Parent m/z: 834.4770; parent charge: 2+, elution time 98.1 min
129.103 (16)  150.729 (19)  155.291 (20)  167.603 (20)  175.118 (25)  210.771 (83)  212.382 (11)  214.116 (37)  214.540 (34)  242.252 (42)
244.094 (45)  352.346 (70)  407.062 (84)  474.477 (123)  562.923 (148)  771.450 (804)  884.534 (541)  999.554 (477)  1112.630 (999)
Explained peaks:
y10	1112.630
y7	771.450
y8	884.534
y9	999.554
b3	214.116
y1	175.118
Top hit: AAAATGLLDLPLAAFPR [90%]
Formula: C77H126N20O21; Calculated monoisotopic mass: 1666.9406 Da; Precursor mass error: -0.7 ppm; Share of listed intensity explained: 80%; Bond coverage: 6 of 16; Protein match: CobW C-terminal domain-containing protein (CHLRE_12g536900v5, A0A2K3D584); Protein's organism: Chlamydomonas reinhardtii; Precursor neutral mass: 1666.939 Da

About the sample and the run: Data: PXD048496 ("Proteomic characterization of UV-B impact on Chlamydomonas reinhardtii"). Species of origin: Chlamydomonas reinhardtii. Sample conditions: material: cells, membrane-enriched pellet; treatment: control (UV-B blocked); time: 16 h; medium: High Salt Medium. The protein sample was treated with trypsin for digestion. The spectra were recorded on Q Exactive HF.